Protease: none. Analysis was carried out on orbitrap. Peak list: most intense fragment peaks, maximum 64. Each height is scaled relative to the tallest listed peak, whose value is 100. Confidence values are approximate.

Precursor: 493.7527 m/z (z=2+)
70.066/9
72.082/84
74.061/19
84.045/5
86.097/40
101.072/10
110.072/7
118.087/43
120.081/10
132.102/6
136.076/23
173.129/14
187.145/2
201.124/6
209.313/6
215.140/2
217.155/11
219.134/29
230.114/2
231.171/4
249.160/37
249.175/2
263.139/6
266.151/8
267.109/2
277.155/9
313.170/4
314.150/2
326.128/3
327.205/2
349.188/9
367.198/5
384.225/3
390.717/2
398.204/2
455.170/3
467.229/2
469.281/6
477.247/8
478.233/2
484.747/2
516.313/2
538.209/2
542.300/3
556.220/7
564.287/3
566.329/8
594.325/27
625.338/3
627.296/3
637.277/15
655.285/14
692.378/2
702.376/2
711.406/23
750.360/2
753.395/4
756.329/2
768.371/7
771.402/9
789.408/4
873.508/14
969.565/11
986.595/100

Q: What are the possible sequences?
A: GMHETVLTV [99%]

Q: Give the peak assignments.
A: 72.082 = imm. V, 74.061 = imm. T, 84.045 = imm. E-18, 86.097 = imm. L/I, 110.072 = imm. H, 118.087 = y1, 201.124 = y2-18, 219.134 = y2, 326.128 = b3, 390.717 = y7-18(2+), 455.170 = b4, 467.229 = int. HETV, 484.747 = precursor-18(2+), 538.209 = b5-18, 556.220 = b5, 627.296 = a6, 637.277 = b6-18, 655.285 = b6, 750.360 = b7-18, 768.371 = b7

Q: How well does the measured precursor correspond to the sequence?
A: Against the calculated m/z of 493.7524, the error is +0.6 ppm.

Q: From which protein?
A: Supervillin (SVIL, O95425), residues 1283 to 1291.

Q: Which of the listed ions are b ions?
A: b3, b4, b5, b6 and b7.